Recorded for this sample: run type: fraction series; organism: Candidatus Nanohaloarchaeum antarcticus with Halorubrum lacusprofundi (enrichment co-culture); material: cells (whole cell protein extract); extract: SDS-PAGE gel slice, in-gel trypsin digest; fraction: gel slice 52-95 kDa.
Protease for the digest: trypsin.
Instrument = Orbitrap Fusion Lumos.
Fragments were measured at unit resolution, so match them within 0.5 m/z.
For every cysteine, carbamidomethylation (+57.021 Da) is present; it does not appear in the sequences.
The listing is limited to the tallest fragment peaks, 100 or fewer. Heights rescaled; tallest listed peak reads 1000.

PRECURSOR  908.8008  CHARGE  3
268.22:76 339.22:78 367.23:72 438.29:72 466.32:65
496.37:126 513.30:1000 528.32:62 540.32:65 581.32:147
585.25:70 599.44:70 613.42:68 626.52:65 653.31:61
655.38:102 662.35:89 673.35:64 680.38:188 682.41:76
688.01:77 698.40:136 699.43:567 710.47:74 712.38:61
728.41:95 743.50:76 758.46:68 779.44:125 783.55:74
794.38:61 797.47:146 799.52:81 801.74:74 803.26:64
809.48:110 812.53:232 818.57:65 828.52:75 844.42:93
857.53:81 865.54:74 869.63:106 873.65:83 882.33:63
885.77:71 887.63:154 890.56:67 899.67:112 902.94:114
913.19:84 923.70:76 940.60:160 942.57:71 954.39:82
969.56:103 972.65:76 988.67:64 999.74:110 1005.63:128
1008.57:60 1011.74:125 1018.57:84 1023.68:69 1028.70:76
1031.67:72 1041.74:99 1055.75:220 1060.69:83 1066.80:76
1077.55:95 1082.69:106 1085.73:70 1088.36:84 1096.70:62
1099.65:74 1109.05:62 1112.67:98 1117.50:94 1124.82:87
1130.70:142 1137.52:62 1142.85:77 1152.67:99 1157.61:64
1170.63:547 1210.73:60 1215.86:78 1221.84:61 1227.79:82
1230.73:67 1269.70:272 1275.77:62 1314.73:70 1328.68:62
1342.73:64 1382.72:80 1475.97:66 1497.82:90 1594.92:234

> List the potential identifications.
{"ETTPVAVVFDAPDLVDDQLWPQLR": "near certain, 99%"}

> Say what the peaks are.
496.37 y4-NH3, 513.30 y4, 528.32 b5, 581.32 b6-H2O, 599.44 b6, 680.38 b7-H2O, 682.41 y5-NH3, 698.40 b7, 699.43 y5, 728.41 b14^2, 779.44 b8-H2O, 797.47 b8, 812.53 y6, 902.94 prec-H2O^3, 940.60 y7, 1055.75 y8, 1112.67 b11-H2O, 1130.70 b11, 1152.67 y9-H2O, 1170.63 y9, 1227.79 b12, 1269.70 y10, 1275.77 b23^2, 1342.73 b13, 1382.72 y11, 1497.82 y12, 1594.92 y13

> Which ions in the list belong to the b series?
b5, b6, b7, b8, b11, b12, b13, b14 and b23.